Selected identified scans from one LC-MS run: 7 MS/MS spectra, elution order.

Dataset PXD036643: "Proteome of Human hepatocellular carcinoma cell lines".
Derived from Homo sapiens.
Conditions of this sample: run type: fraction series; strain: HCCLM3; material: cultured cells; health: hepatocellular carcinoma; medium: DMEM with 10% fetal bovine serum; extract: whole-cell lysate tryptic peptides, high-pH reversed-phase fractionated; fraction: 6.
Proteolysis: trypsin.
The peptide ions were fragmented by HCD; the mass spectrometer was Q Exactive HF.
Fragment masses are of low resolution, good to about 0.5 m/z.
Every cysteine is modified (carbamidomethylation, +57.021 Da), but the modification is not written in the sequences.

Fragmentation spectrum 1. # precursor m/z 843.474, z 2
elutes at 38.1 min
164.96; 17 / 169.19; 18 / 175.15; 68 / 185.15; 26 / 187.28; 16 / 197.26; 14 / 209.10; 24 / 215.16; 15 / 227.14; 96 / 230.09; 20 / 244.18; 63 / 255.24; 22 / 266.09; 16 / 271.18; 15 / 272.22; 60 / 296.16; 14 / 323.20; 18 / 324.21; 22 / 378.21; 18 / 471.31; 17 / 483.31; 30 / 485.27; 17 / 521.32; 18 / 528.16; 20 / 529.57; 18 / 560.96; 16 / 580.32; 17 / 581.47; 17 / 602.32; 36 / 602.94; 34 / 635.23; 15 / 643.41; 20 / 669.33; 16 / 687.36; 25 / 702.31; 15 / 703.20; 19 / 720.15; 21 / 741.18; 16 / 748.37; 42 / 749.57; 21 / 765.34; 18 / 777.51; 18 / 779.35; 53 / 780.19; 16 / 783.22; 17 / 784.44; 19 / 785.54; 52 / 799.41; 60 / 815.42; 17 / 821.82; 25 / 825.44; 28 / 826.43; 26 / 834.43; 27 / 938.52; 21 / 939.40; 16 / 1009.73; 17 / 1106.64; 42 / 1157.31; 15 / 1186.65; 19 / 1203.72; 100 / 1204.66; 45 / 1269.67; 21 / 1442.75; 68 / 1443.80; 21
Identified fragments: 175.15 y_1 +R; 687.36 y_6; 784.44 y_7 +P; 938.52 y_9 +PG; 1009.73 y_10 +A; 1106.64 y_11 +P; 1203.72 y_12 +P; 602.32 y_12^2; 1442.75 y_15 +PAA; 244.18 b_2 +SR; 483.31 b_5 +PAA; 580.32 b_6 +P; 748.37 b_8 +PA; 271.18 y_2-NH3; 485.27 y_4-NH3; 669.33 y_6-H2O; 1186.65 y_12-NH3; 227.14 b_2-NH3; 323.20 b_3-H2O; 324.21 b_3-NH3; 1269.67 a_14; 834.43 prec-H2O^2; 749.57 b_8 isotope; 939.40 y_9 isotope; 1204.66 y_12 isotope; 1443.80 y_15 isotope
Leading candidate: SRPAAPPAPGPGQLTLR [0.99]
Molecular formula: C74H124N24O21
From protein: Synaptic vesicle membrane protein VAT-1 homolog (VAT1, Q99536)
Protein's organism: Homo sapiens
Neutral mass: 1684.933 Da
Cleavage: one end was not made by the enzyme

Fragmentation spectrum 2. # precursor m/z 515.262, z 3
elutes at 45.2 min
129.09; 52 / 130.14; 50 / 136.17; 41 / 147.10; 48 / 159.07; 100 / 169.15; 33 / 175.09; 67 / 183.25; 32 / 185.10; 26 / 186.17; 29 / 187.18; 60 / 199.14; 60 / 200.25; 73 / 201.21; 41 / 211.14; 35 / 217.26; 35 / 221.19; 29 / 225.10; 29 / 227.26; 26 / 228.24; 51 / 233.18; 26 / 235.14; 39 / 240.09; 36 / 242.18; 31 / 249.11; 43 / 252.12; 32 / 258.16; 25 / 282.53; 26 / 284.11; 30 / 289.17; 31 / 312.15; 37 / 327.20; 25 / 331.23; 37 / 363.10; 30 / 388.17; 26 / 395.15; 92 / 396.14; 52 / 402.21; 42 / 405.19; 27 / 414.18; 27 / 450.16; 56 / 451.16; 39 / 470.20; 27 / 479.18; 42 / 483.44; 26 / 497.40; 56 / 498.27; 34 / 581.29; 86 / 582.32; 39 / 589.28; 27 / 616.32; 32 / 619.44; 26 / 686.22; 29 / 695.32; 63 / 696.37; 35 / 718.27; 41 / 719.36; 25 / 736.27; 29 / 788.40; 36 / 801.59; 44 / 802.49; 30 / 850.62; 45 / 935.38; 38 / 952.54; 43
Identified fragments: 175.09 y_1 +R; 395.15 y_3 +GY; 581.29 y_4 +W; 695.32 y_5 +N; 405.19 y_6^2 +L; 952.54 y_8 +GS; 479.18 b_4; 240.09 b_4^2; 736.27 b_7 +IGS; 136.17 imm Y; 159.07 imm W; 582.32 y_4 isotope; 696.37 y_5 isotope
Leading candidate: VQNHIGSLNWGYR [0.99]
Molecular formula: C69H102N22O19
From protein: Thioredoxin reductase 1, cytoplasmic (TXNRD1, Q16881)
Protein's organism: Homo sapiens
Neutral mass: 1542.764 Da
Cleavage: one end was not made by the enzyme

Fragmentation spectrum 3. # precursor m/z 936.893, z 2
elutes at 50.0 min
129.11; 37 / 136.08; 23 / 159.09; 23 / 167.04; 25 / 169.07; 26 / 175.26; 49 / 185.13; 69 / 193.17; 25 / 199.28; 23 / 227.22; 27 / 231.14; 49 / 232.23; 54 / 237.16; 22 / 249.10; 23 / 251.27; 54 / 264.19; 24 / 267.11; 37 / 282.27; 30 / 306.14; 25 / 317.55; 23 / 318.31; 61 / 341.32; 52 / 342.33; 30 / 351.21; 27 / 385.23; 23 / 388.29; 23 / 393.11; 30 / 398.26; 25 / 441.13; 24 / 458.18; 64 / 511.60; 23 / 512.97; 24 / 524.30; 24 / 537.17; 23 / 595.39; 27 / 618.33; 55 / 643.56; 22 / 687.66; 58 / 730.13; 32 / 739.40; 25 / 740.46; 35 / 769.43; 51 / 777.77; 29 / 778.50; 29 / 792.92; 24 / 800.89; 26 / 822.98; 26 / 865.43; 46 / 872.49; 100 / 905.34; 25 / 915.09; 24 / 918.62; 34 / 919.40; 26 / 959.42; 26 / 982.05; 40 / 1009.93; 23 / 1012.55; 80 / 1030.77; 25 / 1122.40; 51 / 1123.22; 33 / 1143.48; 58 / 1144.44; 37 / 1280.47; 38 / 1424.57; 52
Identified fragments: 175.26 y_1 +R; 232.23 y_2 +G; 458.18 y_4 +PE; 618.33 y_5 +C; 778.50 y_6 +C; 865.43 y_7 +S; 1012.55 y_8 +F; 1143.48 y_9 +M; 1280.47 y_10 +H; 1424.57 y_12 +GS; 769.43 y_13^2 +L; 1144.44 y_9 isotope
Leading candidate: STFLGSHMFSCCPEGR [0.99]
Molecular formula: C78H117N23O25S3
From protein: Eukaryotic translation initiation factor 2D (EIF2D, P41214)
Protein's organism: Homo sapiens
Neutral mass: 1871.771 Da
Cleavage: one end was not made by the enzyme

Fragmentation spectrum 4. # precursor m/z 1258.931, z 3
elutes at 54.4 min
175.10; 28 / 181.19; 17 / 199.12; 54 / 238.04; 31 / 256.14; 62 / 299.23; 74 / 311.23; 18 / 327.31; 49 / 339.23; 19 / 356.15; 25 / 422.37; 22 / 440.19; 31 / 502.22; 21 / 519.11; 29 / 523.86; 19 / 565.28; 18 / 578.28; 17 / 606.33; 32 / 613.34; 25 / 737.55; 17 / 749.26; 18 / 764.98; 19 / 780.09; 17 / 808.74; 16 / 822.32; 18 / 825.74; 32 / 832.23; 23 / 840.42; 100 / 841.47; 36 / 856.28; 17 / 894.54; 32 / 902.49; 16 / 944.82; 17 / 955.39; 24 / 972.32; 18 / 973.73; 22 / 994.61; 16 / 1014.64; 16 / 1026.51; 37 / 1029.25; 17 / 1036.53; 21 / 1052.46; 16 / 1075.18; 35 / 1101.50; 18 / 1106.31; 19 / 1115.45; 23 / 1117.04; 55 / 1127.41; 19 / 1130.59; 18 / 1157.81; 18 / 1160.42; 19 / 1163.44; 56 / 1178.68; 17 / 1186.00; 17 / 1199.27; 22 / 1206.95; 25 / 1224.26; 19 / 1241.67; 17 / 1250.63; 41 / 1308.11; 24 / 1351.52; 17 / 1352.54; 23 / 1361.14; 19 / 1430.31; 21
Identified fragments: 175.10 y_1 +R; 606.33 y_6; 840.42 y_8 +SF; 955.39 y_9 +D; 1026.51 y_10 +A; 1163.44 y_11 +H; 1250.63 y_12 +S; 1351.52 y_13 +T; 894.54 y_17^2; 944.82 y_18^2 +T; 973.73 y_19^2 +G; 1117.04 y_22^2 +GMV; 502.22 y_5-NH3; 822.32 y_8-H2O; 199.12 a_2; 841.47 y_8 isotope
Leading candidate: LIPTGAPGSNEQYNVGMVGTHGLETSHADSFSGSISR picked at isotope +1 [0.90]
Molecular formula: C160H249N47O57S
From protein: TRAF2 and NCK-interacting protein kinase (TNIK, Q9UKE5)
Protein's organism: Homo sapiens
Neutral mass: 3773.771 Da (M+1 peak)

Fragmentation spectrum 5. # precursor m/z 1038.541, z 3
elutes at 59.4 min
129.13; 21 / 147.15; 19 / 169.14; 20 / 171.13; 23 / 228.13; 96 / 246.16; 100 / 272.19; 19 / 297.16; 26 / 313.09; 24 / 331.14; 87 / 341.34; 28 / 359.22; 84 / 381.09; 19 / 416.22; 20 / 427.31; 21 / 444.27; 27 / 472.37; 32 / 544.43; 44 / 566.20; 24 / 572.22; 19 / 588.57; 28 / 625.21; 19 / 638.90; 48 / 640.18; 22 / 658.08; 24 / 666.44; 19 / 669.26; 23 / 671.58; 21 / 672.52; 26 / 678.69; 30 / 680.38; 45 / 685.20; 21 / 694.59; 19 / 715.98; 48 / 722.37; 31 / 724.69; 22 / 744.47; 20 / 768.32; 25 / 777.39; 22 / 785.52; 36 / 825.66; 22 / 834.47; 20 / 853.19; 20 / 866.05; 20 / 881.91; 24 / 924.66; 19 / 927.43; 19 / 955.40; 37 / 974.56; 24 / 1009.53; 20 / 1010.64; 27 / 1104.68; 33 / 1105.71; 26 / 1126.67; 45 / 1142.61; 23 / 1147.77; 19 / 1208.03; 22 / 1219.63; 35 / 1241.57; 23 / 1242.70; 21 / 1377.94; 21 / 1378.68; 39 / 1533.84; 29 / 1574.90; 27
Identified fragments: 147.15 y_1 +K; 416.22 y_4 +GIV; 544.43 y_5 +Q; 672.52 y_6 +Q; 785.52 y_7 +L; 1104.68 y_10 +GYV; 1219.63 y_11 +D; 472.37 b_5; 722.37 b_7 +LD[Cation:Na]; 588.57 b_12^2; 638.90 b_13^2 +T; 724.69 b_15^2 +TA; 129.13 y_1-H2O; 171.13 b_2-H2O; 715.98 b_15-H2O^2; 444.27 a_5; 1010.64 a_11; 228.13 y_2-H2O or b_3-H2O; 246.16 y_2 or b_3; 341.34 y_3-H2O or b_4-H2O; 359.22 y_3 or b_4; 777.39 b_23^3 or y_14^2; 1378.68 y_26^2 or b_27^2; 1105.71 y_10 isotope
Leading candidate: STGLILDSGATHTTAIPVHDGYVLQQGIVK + a sodium ion in place of a proton (+21.982 Da) (site open) [0.90]
From protein: Actin-like protein 6A (ACTL6A, O96019)
Protein's organism: Homo sapiens
Neutral mass: 3112.601 Da

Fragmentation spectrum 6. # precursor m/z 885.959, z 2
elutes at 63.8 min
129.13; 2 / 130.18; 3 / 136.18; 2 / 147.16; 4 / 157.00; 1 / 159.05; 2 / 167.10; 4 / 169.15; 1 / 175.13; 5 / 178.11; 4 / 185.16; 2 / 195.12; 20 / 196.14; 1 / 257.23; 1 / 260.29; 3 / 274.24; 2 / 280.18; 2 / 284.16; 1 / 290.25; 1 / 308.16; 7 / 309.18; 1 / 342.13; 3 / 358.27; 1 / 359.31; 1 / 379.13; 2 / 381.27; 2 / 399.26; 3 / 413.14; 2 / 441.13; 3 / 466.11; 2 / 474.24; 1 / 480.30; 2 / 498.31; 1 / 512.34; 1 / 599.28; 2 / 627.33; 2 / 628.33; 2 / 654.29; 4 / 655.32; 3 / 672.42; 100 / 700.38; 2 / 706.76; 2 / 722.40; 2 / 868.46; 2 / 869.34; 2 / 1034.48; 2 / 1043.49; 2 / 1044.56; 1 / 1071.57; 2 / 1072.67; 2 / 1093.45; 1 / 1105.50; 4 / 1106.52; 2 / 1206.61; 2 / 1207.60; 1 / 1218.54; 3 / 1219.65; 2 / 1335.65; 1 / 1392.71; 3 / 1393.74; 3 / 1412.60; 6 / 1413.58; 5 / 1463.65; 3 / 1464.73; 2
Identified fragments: 147.16 y_1 +K; 260.29 y_2 +I; 359.31 y_3 +V; 722.40 y_6 +PE[Cation:Na]D; 1392.71 y_12; 1463.65 y_13 +A; 195.12 b_2 +GH; 308.16 b_3 +I; 466.11 b_5 +AS; 1412.60 b_13; 130.18 y_1-NH3; 178.11 b_2-NH3; 167.10 a_2; 280.18 a_3; 159.05 imm W; 1393.74 y_12 isotope; 1413.58 b_13 isotope; 1464.73 y_13 isotope
Leading candidate: GHIASVLNAWPEDVIK, carrying a sodium ion in place of a proton (+21.982 Da) at an undetermined site [0.90]
From protein: NADP-dependent malic enzyme (ME1, P48163)
Protein's organism: Homo sapiens
Neutral mass: 1769.903 Da

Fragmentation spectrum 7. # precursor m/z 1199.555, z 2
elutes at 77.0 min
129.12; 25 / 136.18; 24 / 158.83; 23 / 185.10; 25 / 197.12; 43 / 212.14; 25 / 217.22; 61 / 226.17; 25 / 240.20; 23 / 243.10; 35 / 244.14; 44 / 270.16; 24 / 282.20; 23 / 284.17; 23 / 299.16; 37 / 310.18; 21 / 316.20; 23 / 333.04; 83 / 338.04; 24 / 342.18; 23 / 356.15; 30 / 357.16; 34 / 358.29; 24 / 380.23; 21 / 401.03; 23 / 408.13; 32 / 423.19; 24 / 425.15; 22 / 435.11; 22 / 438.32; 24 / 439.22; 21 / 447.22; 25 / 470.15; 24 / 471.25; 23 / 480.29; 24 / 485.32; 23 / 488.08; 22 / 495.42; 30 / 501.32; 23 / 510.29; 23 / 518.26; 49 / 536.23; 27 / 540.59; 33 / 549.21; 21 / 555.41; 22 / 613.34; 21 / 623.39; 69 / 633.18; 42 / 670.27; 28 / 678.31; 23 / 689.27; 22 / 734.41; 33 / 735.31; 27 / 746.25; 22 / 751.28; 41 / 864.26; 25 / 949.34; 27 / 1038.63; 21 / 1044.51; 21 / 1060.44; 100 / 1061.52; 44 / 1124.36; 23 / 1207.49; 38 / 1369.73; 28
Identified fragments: 408.13 y_3 +TCK; 536.23 y_4 +Q; 623.39 y_5 +S; 751.28 y_6 +Q; 864.26 y_7 +L; 1060.44 y_9 +PV; 1207.49 y_10 +F; 333.04 b_3 +CGD; 129.12 y_1-H2O; 549.21 a_5; 1061.52 y_9 isotope
Leading candidate: CGDPFSADDILFPVLQSQTCK [0.90]
Molecular formula: C104H160N26O35S2
From protein: Rho GTPase-activating protein 35 (ARHGAP35, Q9NRY4)
Protein's organism: Homo sapiens
Neutral mass: 2397.095 Da
Cleavage: one end was not made by the enzyme